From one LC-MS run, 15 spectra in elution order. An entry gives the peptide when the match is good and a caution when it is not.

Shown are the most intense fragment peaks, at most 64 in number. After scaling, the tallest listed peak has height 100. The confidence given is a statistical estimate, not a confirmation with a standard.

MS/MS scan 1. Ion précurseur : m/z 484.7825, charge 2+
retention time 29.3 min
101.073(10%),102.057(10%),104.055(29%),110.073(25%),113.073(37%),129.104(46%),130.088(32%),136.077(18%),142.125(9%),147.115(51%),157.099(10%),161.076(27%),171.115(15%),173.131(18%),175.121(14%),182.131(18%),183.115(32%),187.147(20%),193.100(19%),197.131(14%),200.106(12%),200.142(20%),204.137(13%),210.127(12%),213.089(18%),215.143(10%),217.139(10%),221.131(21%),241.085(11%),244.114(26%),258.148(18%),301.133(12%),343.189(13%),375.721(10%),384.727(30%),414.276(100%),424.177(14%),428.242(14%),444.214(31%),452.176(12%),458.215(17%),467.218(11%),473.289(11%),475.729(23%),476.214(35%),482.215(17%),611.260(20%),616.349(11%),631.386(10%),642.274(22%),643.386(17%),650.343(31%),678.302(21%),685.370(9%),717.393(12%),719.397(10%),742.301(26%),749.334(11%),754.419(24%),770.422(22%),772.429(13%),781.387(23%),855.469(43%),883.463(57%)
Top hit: IT[-18.0106]ETQPGIK
Chance of being right: 0.75
Also possible: ITE[-18.0106]TQPGIK, probability 0.15
The doubt is over which residue is modified.
Fragment assignments for the first candidate: {"147.115": "y1", "414.276": "y4", "643.386": "y6", "772.429": "y7", "855.469": "y8", "428.242": "y8^2", "197.131": "b2", "129.104": "y1-H2O", "130.088": "y1-NH3", "754.419": "y7-H2O", "101.073": "imm. Q", "102.057": "imm. E"}

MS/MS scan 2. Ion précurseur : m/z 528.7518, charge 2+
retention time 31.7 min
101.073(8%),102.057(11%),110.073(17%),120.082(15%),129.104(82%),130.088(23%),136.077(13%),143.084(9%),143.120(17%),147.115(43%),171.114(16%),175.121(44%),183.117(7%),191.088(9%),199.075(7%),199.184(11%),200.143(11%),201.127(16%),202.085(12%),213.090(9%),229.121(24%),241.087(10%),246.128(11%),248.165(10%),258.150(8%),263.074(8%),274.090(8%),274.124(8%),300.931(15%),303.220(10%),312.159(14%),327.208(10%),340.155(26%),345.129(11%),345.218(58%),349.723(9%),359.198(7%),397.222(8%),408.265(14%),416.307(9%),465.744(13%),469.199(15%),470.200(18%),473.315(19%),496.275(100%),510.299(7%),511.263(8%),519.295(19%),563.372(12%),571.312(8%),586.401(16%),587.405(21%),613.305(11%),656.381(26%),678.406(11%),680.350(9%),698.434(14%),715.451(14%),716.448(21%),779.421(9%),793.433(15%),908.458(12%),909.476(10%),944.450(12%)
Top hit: M[+15.9949]DDDFIKR via the M+1 peak
Chance of being right: 0.90
Modified residues: oxidation on M1 | Elemental formula: C44H70N12O16S
Fragment assignments: {"175.121": "y1", "303.220": "y2", "416.307": "y3", "563.372": "y4", "678.406": "y5", "793.433": "y6", "397.222": "y6^2", "908.458": "y7", "263.074": "b2", "199.075": "b2-CH4SO", "120.082": "imm. F"}

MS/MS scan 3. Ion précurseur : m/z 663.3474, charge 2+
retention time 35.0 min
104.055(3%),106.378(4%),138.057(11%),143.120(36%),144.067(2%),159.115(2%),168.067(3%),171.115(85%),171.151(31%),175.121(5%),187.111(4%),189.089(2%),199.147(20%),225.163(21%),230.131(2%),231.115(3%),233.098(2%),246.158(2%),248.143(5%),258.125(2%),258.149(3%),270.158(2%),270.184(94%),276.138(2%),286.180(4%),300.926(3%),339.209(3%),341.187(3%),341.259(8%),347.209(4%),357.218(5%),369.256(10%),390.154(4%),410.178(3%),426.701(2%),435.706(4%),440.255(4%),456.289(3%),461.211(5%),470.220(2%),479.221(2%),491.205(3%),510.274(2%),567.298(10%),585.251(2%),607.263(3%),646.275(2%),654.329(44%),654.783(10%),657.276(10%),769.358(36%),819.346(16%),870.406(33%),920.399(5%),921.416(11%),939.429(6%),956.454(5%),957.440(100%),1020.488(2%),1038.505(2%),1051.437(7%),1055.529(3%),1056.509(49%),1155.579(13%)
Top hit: AVVVSTN[+0.9840]SGYTAR
Chance of being right: 0.99
Modified residues: deamidation on N7 | Elemental formula: C56H92N16O21 | Precursor error: +13.5 ppm
Fragment assignments: {"175.121": "y1", "246.158": "y2", "347.209": "y3", "510.274": "y4", "567.298": "y5", "654.329": "y6", "769.358": "y7", "870.406": "y8", "435.706": "y8^2", "957.440": "y9", "479.221": "y9^2", "1056.509": "y10", "1155.579": "y11", "171.115": "b2", "270.184": "b3", "369.256": "b4", "456.289": "b5", "426.701": "y8-H2O^2", "939.429": "y9-H2O", "470.220": "y9-H2O^2", "1038.505": "y10-H2O", "143.120": "a2", "341.259": "a4", "159.115": "int. VS-CO", "171.151": "int. VV-CO", "187.111": "int. VS", "189.089": "int. ST", "199.147": "int. VV", "286.180": "int. VVS"}

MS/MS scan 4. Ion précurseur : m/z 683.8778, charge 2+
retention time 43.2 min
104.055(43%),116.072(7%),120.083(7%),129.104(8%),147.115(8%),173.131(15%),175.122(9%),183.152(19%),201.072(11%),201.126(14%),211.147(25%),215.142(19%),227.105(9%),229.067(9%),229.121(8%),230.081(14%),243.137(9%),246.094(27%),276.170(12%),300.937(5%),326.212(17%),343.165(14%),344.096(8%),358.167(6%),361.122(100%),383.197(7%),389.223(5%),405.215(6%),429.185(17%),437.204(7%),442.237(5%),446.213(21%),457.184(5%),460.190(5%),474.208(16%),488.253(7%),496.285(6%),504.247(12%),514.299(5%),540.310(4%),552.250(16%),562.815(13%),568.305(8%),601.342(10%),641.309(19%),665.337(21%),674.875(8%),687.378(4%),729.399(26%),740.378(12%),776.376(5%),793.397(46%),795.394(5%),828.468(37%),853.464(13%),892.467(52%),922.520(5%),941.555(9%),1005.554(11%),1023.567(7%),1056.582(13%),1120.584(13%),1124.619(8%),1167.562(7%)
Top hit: ELTGLLVHN[+0.9840]GNAK
Chance of being right: 0.98
Modified residues: deamidation on N9 | Elemental formula: C59H99N17O20 | Precursor error: +11.6 ppm
Fragment assignments: {"147.115": "y1", "389.223": "y4", "504.247": "y5", "641.309": "y6", "740.378": "y7", "853.464": "y8", "1023.567": "y10", "1124.619": "y11", "562.815": "y11^2", "243.137": "b2", "514.299": "b5", "129.104": "y1-H2O", "201.126": "y2-NH3", "383.197": "b4-H2O", "496.285": "b5-H2O", "215.142": "a2", "674.875": "p-H2O^2"}

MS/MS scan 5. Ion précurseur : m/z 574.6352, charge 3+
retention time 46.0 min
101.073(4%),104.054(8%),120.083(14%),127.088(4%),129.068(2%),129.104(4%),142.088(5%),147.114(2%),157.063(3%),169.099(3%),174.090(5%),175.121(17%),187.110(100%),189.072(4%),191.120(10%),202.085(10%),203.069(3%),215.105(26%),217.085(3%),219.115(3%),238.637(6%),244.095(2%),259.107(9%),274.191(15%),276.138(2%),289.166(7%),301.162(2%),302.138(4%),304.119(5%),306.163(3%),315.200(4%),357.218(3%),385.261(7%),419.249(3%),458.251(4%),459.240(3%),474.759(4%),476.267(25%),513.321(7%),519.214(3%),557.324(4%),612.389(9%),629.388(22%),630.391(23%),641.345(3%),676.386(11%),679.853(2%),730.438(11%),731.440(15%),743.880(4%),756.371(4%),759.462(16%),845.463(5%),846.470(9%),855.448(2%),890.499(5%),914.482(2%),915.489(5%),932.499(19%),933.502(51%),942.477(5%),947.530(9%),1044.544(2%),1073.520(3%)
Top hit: AFQQN[+0.9840]KNDVSIPGFR
Chance of being right: 0.20
Also possible: AFQQNKN[+0.9840]DVSIPGFR, probability 0.15; AFQQNKNDVSIPGFR via the M+1 peak, probability 0.10
Deamidation and a 13C precursor both add about 1 Da.
Fragment assignments for the first candidate: {"175.121": "y1", "476.267": "y4", "238.637": "y4^2", "676.386": "y6", "219.115": "b2", "459.240": "y4-NH3", "679.853": "y12-NH3^2", "743.880": "y13-NH3^2", "191.120": "a2", "101.073": "imm. Q", "120.083": "imm. F"}

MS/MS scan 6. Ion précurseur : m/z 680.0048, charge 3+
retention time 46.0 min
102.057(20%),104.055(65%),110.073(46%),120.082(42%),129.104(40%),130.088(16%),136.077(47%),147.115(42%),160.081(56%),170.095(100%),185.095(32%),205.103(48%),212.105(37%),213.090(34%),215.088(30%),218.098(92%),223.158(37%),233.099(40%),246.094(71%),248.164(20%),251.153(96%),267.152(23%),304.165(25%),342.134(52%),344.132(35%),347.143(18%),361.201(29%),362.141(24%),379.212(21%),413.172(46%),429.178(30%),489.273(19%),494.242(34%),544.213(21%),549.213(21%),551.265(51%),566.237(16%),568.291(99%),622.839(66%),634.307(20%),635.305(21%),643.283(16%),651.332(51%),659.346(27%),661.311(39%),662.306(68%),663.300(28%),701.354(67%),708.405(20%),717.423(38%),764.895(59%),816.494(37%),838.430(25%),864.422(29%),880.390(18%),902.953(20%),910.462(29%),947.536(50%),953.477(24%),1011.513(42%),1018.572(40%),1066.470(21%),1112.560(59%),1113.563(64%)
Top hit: MTEFPNPDKIYPDENVK via the M+1 peak
Chance of being right: 0.99
Modified residues: none | Elemental formula: C91H137N21O30S
Fragment assignments: {"147.115": "y1", "489.273": "y4", "701.354": "y6", "864.422": "y7", "659.346": "y11^2", "764.895": "y13^2", "838.430": "y14^2", "902.953": "y15^2", "953.477": "y16^2", "233.099": "b2", "362.141": "b3", "129.104": "y1-H2O", "130.088": "y1-NH3", "215.088": "b2-H2O", "344.132": "b3-H2O", "205.103": "a2", "342.134": "int. PDE", "102.057": "imm. E", "104.055": "imm. M", "120.082": "imm. F", "136.077": "imm. Y"}

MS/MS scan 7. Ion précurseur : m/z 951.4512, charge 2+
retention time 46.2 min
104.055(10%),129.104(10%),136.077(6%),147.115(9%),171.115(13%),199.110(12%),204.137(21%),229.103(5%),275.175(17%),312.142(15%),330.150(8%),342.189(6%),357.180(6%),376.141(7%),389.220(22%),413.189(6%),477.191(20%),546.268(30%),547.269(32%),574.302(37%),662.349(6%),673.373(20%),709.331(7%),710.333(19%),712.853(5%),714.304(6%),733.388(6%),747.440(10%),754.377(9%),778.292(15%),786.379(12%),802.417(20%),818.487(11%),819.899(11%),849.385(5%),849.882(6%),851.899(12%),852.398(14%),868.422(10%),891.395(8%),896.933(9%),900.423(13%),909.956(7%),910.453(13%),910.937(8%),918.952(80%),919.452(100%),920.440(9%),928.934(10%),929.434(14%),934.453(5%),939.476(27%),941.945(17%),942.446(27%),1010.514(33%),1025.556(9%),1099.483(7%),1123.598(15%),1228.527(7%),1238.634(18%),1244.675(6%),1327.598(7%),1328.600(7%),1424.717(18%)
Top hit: TPMM[+15.9949]WDIAHEVGQNAGK via the M+1 peak
Chance of being right: 0.99
Modified residues: oxidation on M4 | Elemental formula: C81H125N23O26S2
Fragment assignments: {"147.115": "y1", "204.137": "y2", "275.175": "y3", "389.220": "y4", "574.302": "y6", "673.373": "y7", "802.417": "y8", "939.476": "y9", "1010.514": "y10", "1123.598": "y11", "1238.634": "y12", "1424.717": "y13", "712.853": "y13^2", "786.379": "y14^2", "851.899": "y15^2", "900.423": "y16^2", "199.110": "b2", "330.150": "b3", "477.191": "b4", "778.292": "b6", "891.395": "b7", "1099.483": "b9", "1228.527": "b10", "1327.598": "b11", "849.385": "b15^2", "129.104": "y1-H2O", "754.377": "y14-CH4SO^2", "819.899": "y15-CH4SO^2", "868.422": "y16-CH4SO^2", "312.142": "b3-H2O", "413.189": "b4-CH4SO", "714.304": "b6-CH4SO", "171.115": "a2", "918.952": "p-CH4SO^2", "941.945": "p-H2O^2", "942.446": "p-NH3^2", "229.103": "int. PM", "376.141": "int. PMM[+15.9949]", "104.055": "imm. M", "849.882": "b15^2 M+1", "852.398": "y15^2 M+1", "919.452": "p-CH4SO^2 M+1", "1328.600": "b11 M+1"}

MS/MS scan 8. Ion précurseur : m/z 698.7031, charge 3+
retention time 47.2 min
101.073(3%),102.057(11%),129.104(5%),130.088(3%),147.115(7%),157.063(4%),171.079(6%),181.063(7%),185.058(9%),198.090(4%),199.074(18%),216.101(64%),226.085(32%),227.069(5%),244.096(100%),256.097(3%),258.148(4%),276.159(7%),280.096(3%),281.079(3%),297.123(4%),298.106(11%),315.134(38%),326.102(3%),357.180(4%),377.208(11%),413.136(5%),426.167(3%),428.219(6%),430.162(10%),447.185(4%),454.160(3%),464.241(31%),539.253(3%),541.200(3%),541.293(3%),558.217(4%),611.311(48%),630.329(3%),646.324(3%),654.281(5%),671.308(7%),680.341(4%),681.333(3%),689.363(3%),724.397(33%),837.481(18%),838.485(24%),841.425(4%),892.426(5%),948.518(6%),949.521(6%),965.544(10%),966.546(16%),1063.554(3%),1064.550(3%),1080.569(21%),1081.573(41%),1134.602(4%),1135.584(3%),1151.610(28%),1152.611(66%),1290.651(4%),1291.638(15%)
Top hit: IGIQTSSFPAAKPFTDEQR via the M+1 peak
Chance of being right: 0.40
Fragment assignments: {"892.426": "y7", "630.329": "y11^2", "841.425": "y15^2"}

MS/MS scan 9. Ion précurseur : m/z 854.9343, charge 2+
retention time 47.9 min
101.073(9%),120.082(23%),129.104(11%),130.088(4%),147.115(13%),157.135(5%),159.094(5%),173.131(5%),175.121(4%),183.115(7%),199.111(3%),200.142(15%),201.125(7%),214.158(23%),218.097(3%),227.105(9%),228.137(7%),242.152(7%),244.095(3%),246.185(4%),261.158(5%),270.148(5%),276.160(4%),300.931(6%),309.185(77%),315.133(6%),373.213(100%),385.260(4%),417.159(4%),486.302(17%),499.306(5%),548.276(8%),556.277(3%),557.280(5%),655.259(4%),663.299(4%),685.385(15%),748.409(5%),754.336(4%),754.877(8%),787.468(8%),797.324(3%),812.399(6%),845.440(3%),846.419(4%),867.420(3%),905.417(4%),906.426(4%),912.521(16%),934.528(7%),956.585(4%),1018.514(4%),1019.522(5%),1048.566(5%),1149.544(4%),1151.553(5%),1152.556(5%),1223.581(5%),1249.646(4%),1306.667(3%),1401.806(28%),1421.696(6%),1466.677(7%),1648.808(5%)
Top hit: LSSN[+0.9840]GSNNFSTIIPEK
Chance of being right: 0.90
Modified residues: deamidation on N4 | Elemental formula: C73H117N19O28 | Precursor error: +13.2 ppm
Fragment assignments: {"147.115": "y1", "276.160": "y2", "373.213": "y3", "486.302": "y4", "787.468": "y7", "934.528": "y8", "1048.566": "y9", "1249.646": "y11", "1306.667": "y12", "1421.696": "y13", "754.877": "y14^2", "201.125": "b2", "1223.581": "b12", "129.104": "y1-H2O", "130.088": "y1-NH3", "183.115": "b2-H2O", "270.148": "b3-H2O", "173.131": "a2", "846.419": "p-NH3^2", "120.082": "imm. F"}

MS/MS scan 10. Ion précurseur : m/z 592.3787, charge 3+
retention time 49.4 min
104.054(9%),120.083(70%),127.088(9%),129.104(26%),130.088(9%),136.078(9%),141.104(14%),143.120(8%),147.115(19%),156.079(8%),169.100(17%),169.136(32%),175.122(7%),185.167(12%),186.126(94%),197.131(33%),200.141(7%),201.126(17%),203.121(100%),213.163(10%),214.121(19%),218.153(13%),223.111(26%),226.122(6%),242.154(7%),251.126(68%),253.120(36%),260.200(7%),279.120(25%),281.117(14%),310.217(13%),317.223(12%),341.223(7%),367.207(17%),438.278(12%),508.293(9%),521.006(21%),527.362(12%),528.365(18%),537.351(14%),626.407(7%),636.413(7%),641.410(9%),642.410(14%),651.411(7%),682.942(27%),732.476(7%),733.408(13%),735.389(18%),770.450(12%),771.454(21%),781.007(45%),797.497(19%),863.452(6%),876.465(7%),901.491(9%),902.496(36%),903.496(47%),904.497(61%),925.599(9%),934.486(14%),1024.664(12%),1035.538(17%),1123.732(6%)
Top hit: NVPVIQVVKPQQALIK via the M+1 peak
Chance of being right: 0.99
Modified residues: none | Elemental formula: C82H144N22O21
Fragment assignments: {"147.115": "y1", "260.200": "y2", "797.497": "y7", "925.599": "y8", "1024.664": "y9", "1123.732": "y10", "626.407": "y11^2", "682.942": "y12^2", "732.476": "y13^2", "781.007": "y14^2", "521.006": "y14^3", "214.121": "b2", "129.104": "y1-H2O", "130.088": "y1-NH3", "186.126": "a2", "310.217": "int. PVI", "341.223": "int. VIQ", "438.278": "int. PVIQ", "636.413": "int. PVIQVV"}

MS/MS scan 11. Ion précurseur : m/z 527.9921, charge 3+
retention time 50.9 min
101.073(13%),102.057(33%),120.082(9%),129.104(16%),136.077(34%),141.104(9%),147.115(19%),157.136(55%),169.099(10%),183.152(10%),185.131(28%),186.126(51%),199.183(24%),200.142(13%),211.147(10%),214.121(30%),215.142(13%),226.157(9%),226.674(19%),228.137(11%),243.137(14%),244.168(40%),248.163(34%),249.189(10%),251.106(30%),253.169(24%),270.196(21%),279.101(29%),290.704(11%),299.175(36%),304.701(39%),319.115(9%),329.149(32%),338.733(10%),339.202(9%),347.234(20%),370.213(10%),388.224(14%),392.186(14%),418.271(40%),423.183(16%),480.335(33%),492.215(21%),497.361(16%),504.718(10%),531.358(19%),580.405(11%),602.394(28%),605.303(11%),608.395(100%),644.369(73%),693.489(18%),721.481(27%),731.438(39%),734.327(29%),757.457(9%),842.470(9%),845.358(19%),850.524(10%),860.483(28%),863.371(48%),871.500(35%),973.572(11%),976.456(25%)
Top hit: LRPLQIEEAIAVTK via the M+1 peak
Chance of being right: 0.99
Modified residues: none | Elemental formula: C71H125N19O21
Fragment assignments: {"147.115": "y1", "248.163": "y2", "347.234": "y3", "418.271": "y4", "531.358": "y5", "602.394": "y6", "731.438": "y7", "860.483": "y8", "973.572": "y9", "270.196": "b2", "480.335": "b4", "608.395": "b5", "304.701": "b5^2", "721.481": "b6", "850.524": "b7", "129.104": "y1-H2O", "842.470": "y8-H2O", "253.169": "b2-NH3", "693.489": "a6", "101.073": "imm. Q", "102.057": "imm. E"}

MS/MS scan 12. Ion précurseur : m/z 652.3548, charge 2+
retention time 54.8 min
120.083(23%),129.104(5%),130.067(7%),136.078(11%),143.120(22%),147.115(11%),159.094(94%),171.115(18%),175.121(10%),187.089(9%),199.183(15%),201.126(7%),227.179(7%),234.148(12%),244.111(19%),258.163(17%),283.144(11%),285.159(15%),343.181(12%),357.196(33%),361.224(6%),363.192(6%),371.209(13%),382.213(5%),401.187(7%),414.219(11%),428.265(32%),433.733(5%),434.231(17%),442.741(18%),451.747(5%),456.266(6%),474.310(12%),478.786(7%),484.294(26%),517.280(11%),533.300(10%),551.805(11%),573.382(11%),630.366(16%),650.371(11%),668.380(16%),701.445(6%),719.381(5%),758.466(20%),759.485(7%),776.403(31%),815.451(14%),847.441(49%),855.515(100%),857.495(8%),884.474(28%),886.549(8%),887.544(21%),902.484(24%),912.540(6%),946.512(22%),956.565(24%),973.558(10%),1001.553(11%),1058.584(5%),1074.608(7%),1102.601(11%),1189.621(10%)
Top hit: IGWVAGWVAESK via the M+1 peak
Chance of being right: 0.99
Modified residues: none | Elemental formula: C62H91N15O16
Fragment assignments: {"147.115": "y1", "234.148": "y2", "363.192": "y3", "434.231": "y4", "533.300": "y5", "719.381": "y6", "776.403": "y7", "847.441": "y8", "946.512": "y9", "1189.621": "y11", "171.115": "b2", "357.196": "b3", "456.266": "b4", "129.104": "y1-H2O", "143.120": "a2", "343.181": "int. GWV", "414.219": "int. GWVA", "159.094": "imm. W"}

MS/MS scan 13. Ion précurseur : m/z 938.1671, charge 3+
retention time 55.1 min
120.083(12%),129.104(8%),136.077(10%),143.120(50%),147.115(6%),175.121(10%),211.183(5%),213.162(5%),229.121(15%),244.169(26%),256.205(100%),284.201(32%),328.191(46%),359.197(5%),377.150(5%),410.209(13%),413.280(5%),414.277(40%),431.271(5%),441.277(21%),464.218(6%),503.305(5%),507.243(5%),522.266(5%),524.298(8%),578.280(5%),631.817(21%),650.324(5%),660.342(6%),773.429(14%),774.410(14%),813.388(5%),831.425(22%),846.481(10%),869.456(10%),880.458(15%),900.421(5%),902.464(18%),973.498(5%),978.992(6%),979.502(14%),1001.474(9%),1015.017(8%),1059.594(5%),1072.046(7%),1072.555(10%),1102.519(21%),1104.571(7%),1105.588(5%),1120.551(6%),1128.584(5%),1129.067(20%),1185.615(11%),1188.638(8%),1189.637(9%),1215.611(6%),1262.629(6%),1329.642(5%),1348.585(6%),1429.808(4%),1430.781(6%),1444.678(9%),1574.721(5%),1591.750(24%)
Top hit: IDVLINNAGYGSYGAIEN[+0.9840]VTLEEAKR via the M+2 peak
Chance of being right: 0.30
Also possible: IDVLINN[+0.9840]AGYGSYGAIENVTLEEAKR via the M+2 peak, probability 0.15; IDVLINNAGYGSYGAIENVTLEEAKR via the M+3 peak, probability 0.10; IDVLIN[+0.9840]NAGYGSYGAIENVTLEEAKR via the M+2 peak, probability 0.05
Deamidation and a 13C precursor both add about 1 Da.
Fragment assignments for the first candidate: {"175.121": "y1", "503.305": "y4", "846.481": "y7", "1430.781": "y13", "869.456": "y16^2", "1015.017": "y19^2", "229.121": "b2", "328.191": "b3", "441.277": "b4", "1120.551": "y21-NH3^2", "413.280": "a4", "136.077": "imm. Y"}

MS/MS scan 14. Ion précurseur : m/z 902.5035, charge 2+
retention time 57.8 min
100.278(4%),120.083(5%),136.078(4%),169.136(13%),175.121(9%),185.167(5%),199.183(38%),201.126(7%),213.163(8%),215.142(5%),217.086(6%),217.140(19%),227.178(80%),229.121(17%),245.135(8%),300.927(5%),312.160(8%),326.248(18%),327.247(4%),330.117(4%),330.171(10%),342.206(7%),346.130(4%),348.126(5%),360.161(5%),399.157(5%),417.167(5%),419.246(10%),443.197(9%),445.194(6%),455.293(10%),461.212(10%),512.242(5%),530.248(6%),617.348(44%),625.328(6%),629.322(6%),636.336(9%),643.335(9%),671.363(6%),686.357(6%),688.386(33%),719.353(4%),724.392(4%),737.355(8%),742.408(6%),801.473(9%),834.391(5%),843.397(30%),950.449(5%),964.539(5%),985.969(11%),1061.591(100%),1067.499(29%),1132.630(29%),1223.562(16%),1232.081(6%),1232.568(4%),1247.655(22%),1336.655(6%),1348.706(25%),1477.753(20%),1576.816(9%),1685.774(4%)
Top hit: LLVETDAPYLAPTPFR via the M+1 peak
Chance of being right: 0.99
Modified residues: none | Elemental formula: C85H131N19O24
Fragment assignments: {"175.121": "y1", "419.246": "y3", "617.348": "y5", "688.386": "y6", "801.473": "y7", "964.539": "y8", "1061.591": "y9", "1132.630": "y10", "1247.655": "y11", "1348.706": "y12", "1477.753": "y13", "1576.816": "y14", "227.178": "b2", "326.248": "b3", "455.293": "b4", "671.363": "b6", "742.408": "b7", "724.392": "b7-H2O", "199.183": "a2", "185.167": "int. LV-CO", "201.126": "int. VE-CO", "213.163": "int. LV", "217.086": "int. TD", "229.121": "int. VE", "312.160": "int. VET-H2O", "330.171": "int. VET", "342.206": "int. LVE", "346.130": "int. ETD", "417.167": "int. ETDA", "120.083": "imm. F", "136.078": "imm. Y"}

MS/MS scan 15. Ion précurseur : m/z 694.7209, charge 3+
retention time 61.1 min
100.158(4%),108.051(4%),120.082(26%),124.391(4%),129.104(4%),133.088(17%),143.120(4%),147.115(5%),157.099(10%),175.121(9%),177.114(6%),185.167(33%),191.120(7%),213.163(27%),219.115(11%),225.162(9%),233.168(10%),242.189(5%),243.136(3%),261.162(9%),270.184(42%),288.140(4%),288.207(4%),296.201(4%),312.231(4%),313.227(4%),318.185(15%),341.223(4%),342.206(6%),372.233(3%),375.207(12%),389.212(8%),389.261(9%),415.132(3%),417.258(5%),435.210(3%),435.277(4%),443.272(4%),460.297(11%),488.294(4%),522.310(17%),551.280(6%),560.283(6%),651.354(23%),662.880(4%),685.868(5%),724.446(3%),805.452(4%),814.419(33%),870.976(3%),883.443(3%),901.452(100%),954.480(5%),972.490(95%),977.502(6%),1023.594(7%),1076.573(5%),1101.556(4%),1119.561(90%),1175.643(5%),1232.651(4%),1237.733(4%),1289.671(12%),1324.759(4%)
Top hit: VLEMGDLSTIDALHLDVIK
Chance of being right: 0.90
Modified residues: none | Elemental formula: C92H156N22O30S | Precursor error: +15.8 ppm | Specificity: one end was not made by the enzyme
Fragment assignments: {"147.115": "y1", "724.446": "y6", "1023.594": "y9", "1237.733": "y11", "1324.759": "y12", "662.880": "y12^2", "805.452": "y15^2", "870.976": "y16^2", "213.163": "b2", "342.206": "b3", "129.104": "y1-H2O", "242.189": "y2-H2O", "185.167": "a2"}

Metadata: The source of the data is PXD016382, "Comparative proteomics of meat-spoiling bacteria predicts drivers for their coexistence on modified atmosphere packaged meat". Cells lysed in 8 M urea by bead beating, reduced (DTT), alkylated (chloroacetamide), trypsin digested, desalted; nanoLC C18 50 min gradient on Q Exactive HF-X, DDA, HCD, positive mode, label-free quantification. The sample: material: bacterial cells; medium: meat simulation medium; time: exponential growth phase. Proteins were proteolysed with trypsin. The mass spectrometer used was Q Exactive HF-X, with HCD as the fragmentation method.